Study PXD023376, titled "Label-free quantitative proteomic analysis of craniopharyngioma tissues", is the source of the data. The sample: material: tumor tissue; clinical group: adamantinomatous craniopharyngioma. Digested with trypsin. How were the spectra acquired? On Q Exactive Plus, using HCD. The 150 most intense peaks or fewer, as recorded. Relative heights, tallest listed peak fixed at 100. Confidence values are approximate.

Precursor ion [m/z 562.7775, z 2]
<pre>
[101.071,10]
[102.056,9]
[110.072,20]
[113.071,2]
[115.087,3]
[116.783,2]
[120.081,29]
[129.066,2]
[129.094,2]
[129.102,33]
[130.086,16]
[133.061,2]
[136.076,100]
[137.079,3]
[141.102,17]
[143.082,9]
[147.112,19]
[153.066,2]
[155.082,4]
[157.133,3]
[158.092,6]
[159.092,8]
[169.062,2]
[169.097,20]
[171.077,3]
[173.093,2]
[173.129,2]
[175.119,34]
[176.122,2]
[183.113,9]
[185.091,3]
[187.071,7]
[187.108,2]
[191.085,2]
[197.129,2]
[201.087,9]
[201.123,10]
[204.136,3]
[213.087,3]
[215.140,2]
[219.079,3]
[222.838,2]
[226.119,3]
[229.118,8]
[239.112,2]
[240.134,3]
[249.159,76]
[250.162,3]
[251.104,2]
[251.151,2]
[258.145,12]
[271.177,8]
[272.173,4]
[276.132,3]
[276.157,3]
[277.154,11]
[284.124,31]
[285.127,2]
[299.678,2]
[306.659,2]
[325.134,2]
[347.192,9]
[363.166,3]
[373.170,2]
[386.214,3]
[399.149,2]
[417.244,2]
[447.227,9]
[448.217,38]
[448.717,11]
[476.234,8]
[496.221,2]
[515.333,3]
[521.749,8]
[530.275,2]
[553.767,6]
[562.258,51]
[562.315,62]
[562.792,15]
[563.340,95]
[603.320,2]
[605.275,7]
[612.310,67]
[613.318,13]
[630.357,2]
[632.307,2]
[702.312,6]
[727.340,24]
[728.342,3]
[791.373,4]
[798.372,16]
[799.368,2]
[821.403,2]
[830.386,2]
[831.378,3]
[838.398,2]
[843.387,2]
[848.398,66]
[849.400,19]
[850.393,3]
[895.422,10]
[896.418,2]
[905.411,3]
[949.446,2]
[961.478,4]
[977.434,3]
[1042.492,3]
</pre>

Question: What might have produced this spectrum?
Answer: YIGSVEEAEK
Match probability: 0.99
Other candidates: -

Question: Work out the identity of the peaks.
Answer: Imm-E 102.06 | y1-H2O 129.10 | y1-NH3 130.09 | Imm-Y 136.08 | Imm-Y+i 137.08 | y1 147.11 | a2 249.16 | a2+i 250.16 | y2-H2O 258.15 | y2 276.16 | b2 277.15 | y3 347.19 | int(GSVE) 373.17 | y4 476.23 | precursor-H2O²⁺ 553.77 | y5 605.28 | y7 791.37 | y8-H2O 830.39 | y8 848.40 | y8+i 849.40 | y9 961.48

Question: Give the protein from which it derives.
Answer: Pre-mRNA-processing factor 17 (CDC40, O60508), residues 152 to 161.